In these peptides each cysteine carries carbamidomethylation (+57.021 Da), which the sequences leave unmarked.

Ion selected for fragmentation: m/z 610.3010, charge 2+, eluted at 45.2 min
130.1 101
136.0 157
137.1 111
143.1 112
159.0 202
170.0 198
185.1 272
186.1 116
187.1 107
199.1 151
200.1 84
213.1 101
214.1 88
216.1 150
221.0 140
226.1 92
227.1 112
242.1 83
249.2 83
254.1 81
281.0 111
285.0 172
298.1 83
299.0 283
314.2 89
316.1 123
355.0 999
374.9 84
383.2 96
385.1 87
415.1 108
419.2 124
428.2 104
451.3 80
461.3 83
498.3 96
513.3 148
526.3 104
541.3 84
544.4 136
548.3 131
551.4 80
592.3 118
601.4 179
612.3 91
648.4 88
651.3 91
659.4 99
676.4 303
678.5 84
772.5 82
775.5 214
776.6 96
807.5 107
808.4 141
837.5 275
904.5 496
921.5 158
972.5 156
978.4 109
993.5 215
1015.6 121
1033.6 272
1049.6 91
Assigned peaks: 185.1: y1 +R(+10), 461.3: y3 +YI, 548.3: y4 +S, 676.4: y5 +Q, 775.5: y6 +V, 904.5: y7 +E, 1033.6: y8 +E, 316.1: b2 +WE, 544.4: b4 +EV, 1015.6: y8-H2O, 526.3: b4-H2O, 298.1: y2 or b2-H2O, 601.4: p-H2O²⁺, 136.0: Y immonium, 776.6: y6 isotope
Ranking:
- WEEVQSYIR(+10) (99%)
Modifications: a heavy SILAC label on R9
Share of listed intensity explained: 29%
Bond coverage: 7 of 8
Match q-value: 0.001
From protein: Kinectin (KTN1, Q86UP2)
Location: 497-505
Organism: Homo sapiens
Observed mass: 1218.587 Da

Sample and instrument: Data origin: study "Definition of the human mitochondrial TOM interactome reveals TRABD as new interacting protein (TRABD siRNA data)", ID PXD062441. Taxon: Homo sapiens. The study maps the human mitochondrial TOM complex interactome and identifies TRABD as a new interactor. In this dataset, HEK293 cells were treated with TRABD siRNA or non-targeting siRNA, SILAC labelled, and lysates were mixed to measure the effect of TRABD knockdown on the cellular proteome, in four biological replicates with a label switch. Sample details: strain: HEK293 Flp-In T-REx; material: whole cell lysate; medium: SILAC DMEM high glucose with 10% dialyzed FBS; time: 72 h after siRNA transfection; silac mix: TRABD siRNA versus non-targeting siRNA. The enzyme used for digestion was trypsin. Data were collected with HCD fragmentation on Orbitrap Ascend. Fragments were measured at unit resolution, so match them within 0.5 m/z.